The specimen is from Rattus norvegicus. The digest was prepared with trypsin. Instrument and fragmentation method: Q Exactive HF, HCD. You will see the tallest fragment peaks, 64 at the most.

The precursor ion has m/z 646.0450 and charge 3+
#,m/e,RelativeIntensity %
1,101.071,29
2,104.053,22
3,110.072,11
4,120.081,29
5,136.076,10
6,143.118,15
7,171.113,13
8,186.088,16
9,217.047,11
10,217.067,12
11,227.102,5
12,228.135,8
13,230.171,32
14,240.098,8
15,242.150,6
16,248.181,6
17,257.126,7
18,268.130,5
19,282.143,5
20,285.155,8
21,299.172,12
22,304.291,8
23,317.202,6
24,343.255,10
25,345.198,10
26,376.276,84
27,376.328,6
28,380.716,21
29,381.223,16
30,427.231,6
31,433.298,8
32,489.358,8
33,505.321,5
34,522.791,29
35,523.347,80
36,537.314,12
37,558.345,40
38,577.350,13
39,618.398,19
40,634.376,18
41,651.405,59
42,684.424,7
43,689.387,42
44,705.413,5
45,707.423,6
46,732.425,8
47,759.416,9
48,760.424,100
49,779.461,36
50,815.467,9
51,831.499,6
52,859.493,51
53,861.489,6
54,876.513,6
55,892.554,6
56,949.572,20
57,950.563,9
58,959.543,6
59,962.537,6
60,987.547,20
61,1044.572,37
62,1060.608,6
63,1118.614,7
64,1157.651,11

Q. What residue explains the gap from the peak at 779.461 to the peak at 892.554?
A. Here the gap is 113.093, a match for leucine or isoleucine (L/I) with its residue mass of 113.084.

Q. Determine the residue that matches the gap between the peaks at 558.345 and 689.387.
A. Peak-to-peak difference 131.042; matches methionine (M), residue mass 131.040.

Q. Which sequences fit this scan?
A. [TMT6plex]-LSQMAVQGLQQFK[TMT6plex]
Conf.: almost certain

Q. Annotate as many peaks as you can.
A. 101.071: Imm-Q | 104.053: Imm-M | 120.081: Imm-F | 143.118: AV-CO internal | 171.113: AV internal | 186.088: QG internal | 228.135: VQ internal | 230.171: cleaved tag | 242.150: LQ internal | 257.126: QQ internal | 285.155: VQG internal | 299.172: AVQ internal | 343.255: b1 | 376.276: y1 | 427.231: QGLQ internal | 523.347: y2 | 558.345: b3 | 634.376: y3-NH3 | 651.405: y3 | 689.387: b4 | 732.425: a5 | 760.424: b5 | 779.461: y4 | 831.499: a6 | 859.493: b6 | 892.554: y5 | 949.572: y6 | 987.547: b7 | 1044.572: b8 | 1060.608: y7-NH3 | 1157.651: b9

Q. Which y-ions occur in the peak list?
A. y1, y2, y3, y4, y5 and y6.

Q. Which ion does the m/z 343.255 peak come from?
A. m/z: 343.255 | Ion: b1 | Description: the first residue (L), charge 1+